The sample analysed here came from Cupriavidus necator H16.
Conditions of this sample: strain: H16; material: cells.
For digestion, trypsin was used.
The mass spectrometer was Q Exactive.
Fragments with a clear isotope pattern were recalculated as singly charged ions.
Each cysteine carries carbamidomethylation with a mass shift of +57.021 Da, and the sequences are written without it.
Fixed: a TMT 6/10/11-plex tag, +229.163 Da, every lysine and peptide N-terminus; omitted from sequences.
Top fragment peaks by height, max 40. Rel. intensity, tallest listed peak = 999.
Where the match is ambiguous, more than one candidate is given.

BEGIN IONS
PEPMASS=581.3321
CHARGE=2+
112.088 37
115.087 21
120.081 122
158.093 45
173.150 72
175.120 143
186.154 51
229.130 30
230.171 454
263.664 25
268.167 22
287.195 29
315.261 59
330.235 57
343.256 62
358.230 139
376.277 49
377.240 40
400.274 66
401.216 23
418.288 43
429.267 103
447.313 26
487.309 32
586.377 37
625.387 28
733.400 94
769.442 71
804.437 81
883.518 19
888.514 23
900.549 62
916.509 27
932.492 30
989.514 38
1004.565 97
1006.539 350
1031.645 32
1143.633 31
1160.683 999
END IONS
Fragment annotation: 175.120 [y1], 733.400 [y7], 804.437 [y8], 358.230 [b1], 429.267 [b2], 625.387 [b4], 769.442 [b6], 916.509 [b7], 158.093 [y1-NH3], 229.130 [y2-NH3], 330.235 [a1], 888.514 [a7], 268.167 [int APV], 112.088 [immonium R-NH3], 120.081 [immonium F], 230.171 [tag ion]
Call: QAPVSGFAR 99%
Modifications: only the fixed ones
Molecular formula: C49[13C]4H85N14[15N]O14
Theoretical neutral mass: 1160.6505 Da
Precursor mass error: -0.7 ppm
Matched intensity: 39%
Backbone bonds with an ion: 6 of 8
Precursor neutral mass: 1160.650 Da
Termini: one end was not made by the enzyme